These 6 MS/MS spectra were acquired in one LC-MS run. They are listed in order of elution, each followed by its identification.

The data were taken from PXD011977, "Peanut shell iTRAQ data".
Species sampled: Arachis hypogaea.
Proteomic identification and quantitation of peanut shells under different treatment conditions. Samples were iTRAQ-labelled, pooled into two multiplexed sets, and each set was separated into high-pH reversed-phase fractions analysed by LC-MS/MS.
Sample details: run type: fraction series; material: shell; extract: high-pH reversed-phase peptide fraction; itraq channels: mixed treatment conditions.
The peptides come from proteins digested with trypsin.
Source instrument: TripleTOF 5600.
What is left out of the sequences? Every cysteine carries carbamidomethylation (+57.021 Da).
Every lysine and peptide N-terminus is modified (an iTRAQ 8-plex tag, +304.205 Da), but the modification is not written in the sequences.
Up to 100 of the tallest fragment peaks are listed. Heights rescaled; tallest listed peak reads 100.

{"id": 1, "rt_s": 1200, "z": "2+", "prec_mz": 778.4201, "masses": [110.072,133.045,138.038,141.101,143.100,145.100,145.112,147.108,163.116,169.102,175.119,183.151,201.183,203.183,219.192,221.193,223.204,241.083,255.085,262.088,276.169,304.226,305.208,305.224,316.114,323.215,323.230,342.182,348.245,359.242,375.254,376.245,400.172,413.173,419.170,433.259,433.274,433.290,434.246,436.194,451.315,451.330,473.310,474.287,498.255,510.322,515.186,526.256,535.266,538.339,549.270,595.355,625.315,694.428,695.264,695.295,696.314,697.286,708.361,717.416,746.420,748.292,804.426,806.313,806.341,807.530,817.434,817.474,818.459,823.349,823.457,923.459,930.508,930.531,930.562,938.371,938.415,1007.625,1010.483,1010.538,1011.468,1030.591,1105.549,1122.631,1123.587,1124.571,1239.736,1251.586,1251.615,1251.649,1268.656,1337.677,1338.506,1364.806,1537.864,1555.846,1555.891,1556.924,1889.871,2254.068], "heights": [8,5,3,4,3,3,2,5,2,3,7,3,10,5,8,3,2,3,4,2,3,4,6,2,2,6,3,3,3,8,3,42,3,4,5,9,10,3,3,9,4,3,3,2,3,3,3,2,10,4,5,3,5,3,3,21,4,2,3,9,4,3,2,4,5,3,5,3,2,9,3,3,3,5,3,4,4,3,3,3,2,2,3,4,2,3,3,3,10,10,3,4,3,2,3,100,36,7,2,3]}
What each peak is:
y_1: 175.119
y_3: 359.242
y_6: 708.361
y_8: 923.459
y_9: 1010.483
y_10: 1123.587
b_1: 433.274
b_9: 1268.656
y_10-H2O: 1105.549
b_9-NH3: 1251.615
precursor: 1555.846
Proposed sequence: QISSQFSDALR (confidence 0.90)
PTMs: only the fixed ones
Error: -3.4 ppm
Matched intensity: 26%
Backbone bonds with an ion: 7 of 10
Order taken from the database: S4-Q5, F6-D8

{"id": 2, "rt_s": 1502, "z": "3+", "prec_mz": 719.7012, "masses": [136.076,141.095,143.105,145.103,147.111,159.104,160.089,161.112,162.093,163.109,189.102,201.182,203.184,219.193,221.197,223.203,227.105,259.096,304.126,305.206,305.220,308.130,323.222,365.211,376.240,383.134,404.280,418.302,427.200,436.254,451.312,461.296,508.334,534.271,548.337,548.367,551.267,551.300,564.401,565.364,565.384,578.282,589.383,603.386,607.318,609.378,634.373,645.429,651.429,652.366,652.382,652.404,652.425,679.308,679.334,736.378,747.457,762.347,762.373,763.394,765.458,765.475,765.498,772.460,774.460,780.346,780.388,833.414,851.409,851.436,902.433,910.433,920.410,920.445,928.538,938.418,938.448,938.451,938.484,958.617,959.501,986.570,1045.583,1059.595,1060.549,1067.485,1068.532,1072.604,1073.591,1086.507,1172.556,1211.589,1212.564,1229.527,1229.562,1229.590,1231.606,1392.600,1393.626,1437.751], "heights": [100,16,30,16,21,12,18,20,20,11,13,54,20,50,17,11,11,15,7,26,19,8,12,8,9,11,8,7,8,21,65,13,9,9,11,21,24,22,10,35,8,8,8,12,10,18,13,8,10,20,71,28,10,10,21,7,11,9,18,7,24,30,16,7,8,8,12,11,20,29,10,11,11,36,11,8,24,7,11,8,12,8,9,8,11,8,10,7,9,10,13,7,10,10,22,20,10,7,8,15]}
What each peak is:
y_1: 451.312
y_2: 565.364
y_3: 652.404
y_4: 765.475
y_5: 928.538
y_7: 1072.604
b_1: 436.254
b_3: 679.334
b_4: 780.388
b_5: 851.436
b_6: 938.451
b_8: 1172.556
b_9: 1229.590
y_2-NH3: 548.337
y_3-H2O: 634.373
y_4-H2O: 747.457
b_4-H2O: 762.373
b_5-H2O: 833.414
b_6-H2O: 920.445
b_9-H2O: 1211.589
b_9-NH3: 1212.564
immonium Y: 136.076
Proposed sequence: MDQTASFSGYLSNK (confidence 0.99)
PTMs: only the fixed ones
Error: -10.0 ppm
Matched intensity: 31%
Backbone bonds with an ion: 12 of 13
Order taken from the database: D2-Q3

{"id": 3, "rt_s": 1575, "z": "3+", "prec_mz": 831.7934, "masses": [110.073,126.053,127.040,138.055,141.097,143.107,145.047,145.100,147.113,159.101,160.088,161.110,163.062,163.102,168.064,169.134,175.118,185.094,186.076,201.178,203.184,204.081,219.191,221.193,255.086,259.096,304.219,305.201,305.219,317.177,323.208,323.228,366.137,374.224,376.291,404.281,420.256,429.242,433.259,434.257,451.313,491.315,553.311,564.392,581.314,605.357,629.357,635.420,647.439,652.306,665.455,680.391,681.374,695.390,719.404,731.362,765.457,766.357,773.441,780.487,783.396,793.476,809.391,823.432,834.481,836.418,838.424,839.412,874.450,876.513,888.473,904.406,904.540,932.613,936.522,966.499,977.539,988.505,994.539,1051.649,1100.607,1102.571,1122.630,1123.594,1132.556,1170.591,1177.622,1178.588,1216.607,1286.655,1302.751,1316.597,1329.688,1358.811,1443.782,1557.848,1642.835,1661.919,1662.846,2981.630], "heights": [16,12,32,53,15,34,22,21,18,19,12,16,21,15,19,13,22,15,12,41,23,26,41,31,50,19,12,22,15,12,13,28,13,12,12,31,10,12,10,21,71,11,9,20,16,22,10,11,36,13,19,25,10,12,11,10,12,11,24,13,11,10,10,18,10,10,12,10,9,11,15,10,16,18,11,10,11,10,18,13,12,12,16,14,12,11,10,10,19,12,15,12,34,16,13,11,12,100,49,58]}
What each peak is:
y_1: 451.313
y_3: 647.439
y_6: 904.540
b_1: 404.281
b_2: 491.315
b_3: 605.357
b_5: 773.441
b_9: 1102.571
b_10: 1216.607
b_11: 1329.688
y_16-NH3++: 936.522
a_1: 376.291
Proposed sequence: VSNPAGGQSNILFGEAPVK (confidence 0.99)
PTMs: only the fixed ones
Error: -10.6 ppm
Matched intensity: 16%
Backbone bonds with an ion: 10 of 18
Order taken from the database: P4-A5, G6-S9, L12-F13, G14-A16, P17-V18

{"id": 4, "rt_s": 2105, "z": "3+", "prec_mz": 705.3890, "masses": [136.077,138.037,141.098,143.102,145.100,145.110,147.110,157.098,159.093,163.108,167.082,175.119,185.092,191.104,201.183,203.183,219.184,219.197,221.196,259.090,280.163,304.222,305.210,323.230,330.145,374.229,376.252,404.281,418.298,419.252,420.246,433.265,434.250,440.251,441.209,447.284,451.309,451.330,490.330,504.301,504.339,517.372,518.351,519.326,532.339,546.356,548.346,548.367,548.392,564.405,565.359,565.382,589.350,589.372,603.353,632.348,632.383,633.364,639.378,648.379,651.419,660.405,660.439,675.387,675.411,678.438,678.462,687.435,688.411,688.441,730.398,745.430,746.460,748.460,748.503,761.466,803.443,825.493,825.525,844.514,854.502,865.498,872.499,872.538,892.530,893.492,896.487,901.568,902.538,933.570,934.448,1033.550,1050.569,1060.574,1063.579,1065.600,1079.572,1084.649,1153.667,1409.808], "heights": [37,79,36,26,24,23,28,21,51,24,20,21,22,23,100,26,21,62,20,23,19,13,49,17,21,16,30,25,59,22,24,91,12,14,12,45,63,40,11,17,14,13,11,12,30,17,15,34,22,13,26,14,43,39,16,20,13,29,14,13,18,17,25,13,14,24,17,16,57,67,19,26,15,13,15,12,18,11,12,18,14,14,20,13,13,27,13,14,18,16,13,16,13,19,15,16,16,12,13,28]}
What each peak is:
y_1: 451.309
y_2: 564.405
y_3: 651.419
b_1: 418.298
b_2: 546.356
b_3: 675.387
b_4: 803.443
b_5: 902.538
b_6: 1033.550
a_2: 518.351
intact tag: 305.210
Proposed sequence: LQEQVMEGFPSIK (confidence 0.90)
PTMs: only the fixed ones
Error: -11.9 ppm
Matched intensity: 12%
Backbone bonds with an ion: 9 of 12
Protein: Nucleoporin Nup133/Nup155-like N-terminal domain-containing protein (Ahy_A07g031076, A0A445C2T7)
Order taken from the database: E7-P10

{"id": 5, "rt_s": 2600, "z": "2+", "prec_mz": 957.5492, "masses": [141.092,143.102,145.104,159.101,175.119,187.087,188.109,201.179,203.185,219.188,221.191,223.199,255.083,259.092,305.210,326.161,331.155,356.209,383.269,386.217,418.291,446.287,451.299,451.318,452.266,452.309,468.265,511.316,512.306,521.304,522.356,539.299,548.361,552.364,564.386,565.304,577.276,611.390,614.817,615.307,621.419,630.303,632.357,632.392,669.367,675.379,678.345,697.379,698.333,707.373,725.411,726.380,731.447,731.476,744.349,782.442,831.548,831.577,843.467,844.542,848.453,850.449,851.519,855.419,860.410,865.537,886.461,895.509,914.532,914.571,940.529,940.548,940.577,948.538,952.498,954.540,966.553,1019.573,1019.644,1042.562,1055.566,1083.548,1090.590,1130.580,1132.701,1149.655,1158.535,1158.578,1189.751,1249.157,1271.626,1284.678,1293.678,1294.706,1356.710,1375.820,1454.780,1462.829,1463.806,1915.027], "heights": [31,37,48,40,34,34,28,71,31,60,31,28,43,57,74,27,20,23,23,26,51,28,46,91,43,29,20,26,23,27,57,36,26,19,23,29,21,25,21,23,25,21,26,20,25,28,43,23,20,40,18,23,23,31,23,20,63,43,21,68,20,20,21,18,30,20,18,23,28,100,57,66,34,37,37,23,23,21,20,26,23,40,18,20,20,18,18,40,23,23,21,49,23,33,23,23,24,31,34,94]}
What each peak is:
y_1: 451.318
y_2: 522.356
y_3: 621.419
y_5: 831.548
y_8: 1132.701
y_9: 1189.751
y_10: 1375.820
y_11: 1462.829
b_5: 895.509
b_7: 1083.548
b_9: 1293.678
b_11: 1463.806
b_2-H2O: 521.304
b_3-H2O: 707.373
a_2: 511.316
a_7: 1055.566
precursor-H2O++: 948.538
intact tag: 305.210
Proposed sequence: FSWGLGMPIVAK (confidence 0.99)
PTMs: only the fixed ones
Error: -11.5 ppm
Matched intensity: 21%
Backbone bonds with an ion: 9 of 11
Order taken from the database: G6-M7, P8-I9

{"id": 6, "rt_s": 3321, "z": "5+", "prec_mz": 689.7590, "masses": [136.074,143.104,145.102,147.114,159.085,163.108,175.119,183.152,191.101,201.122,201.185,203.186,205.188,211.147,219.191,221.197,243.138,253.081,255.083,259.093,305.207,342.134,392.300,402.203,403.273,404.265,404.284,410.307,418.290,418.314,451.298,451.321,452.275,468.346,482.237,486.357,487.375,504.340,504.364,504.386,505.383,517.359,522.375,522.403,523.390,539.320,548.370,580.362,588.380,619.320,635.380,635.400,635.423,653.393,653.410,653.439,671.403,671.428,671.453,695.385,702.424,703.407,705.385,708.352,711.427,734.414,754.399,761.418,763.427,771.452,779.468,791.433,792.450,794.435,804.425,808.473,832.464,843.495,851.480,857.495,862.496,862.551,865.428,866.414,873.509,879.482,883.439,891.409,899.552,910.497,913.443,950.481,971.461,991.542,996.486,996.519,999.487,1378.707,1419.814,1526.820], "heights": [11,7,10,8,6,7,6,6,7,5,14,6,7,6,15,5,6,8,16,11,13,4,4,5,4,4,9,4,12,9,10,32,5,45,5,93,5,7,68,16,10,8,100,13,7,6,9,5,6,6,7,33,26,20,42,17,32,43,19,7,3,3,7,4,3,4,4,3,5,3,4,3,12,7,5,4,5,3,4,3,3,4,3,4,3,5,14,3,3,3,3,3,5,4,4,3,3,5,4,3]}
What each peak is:
y_1: 451.321
y_2: 580.362
y_3: 695.385
y_4: 792.450
y_5: 879.482
b_1: 452.275
b_2: 539.320
b_4: 754.399
b_5: 883.439
b_6: 996.519
b_5-H2O: 865.428
b_5-NH3: 866.414
Proposed sequence: FSQSEIFDQLNVGVVLDEGLASPDEK (confidence 0.90)
PTMs: only the fixed ones
Error: -9.7 ppm
Matched intensity: 9%
Backbone bonds with an ion: 10 of 25
Order taken from the database: Q3-S4, F7-A21